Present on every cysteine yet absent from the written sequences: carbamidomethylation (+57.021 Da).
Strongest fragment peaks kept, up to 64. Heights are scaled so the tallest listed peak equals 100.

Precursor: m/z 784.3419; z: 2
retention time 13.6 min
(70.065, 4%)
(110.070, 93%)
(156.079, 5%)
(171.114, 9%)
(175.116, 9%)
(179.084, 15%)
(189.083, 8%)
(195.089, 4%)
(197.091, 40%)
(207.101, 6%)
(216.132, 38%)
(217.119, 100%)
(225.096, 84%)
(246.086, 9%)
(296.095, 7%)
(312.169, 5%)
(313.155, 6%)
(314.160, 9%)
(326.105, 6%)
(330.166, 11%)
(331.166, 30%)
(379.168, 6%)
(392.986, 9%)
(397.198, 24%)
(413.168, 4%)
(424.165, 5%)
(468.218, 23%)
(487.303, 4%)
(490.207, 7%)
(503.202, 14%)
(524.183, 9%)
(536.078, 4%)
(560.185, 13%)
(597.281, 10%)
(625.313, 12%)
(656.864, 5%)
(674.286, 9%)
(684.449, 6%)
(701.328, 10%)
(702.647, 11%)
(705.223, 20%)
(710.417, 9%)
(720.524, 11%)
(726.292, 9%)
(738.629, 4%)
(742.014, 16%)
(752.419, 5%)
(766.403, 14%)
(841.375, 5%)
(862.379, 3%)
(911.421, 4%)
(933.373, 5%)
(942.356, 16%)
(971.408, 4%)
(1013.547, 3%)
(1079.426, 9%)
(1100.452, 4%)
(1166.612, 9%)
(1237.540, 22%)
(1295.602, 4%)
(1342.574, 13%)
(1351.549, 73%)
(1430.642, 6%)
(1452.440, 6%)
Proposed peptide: HSTAAEESEHSANPT
Reliability: very high
Mods: none; Monoisotopic mass: 1566.6546 Da; Explained intensity: 47%; Protein's organism: Homo sapiens; Termini: one end was not made by the enzyme; Residues whose order the peaks leave open: H1-S2, T3-A5, S8-H10, S11-A12, P14-T15
What each peak is: 70.065 [imm(P)], 110.070 [imm(H)], 217.119 [y2+], 225.096 [b2+], 313.155 [y3-H2O+], 331.166 [y3+], 379.168 [b4-H2O+], 413.168 [y8-NH3++], 468.218 [b5+], 726.292 [b7+], 971.408 [y9+], 1079.426 [b10+], 1100.452 [y10+], 1351.549 [b13+]

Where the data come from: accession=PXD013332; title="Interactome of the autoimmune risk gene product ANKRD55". The sample analysed here came from Homo sapiens. Recorded for this sample: strain: HEK293; material: cells; genotype: overexpression of FLAG-ANKRD55 isoform 001; extract: total protein extract, FLAG immunoprecipitate; method: nanoLC-MS/MS, LTQ Orbitrap XL, DDA CID. Protease used: trypsin. The method of fragmentation was CID.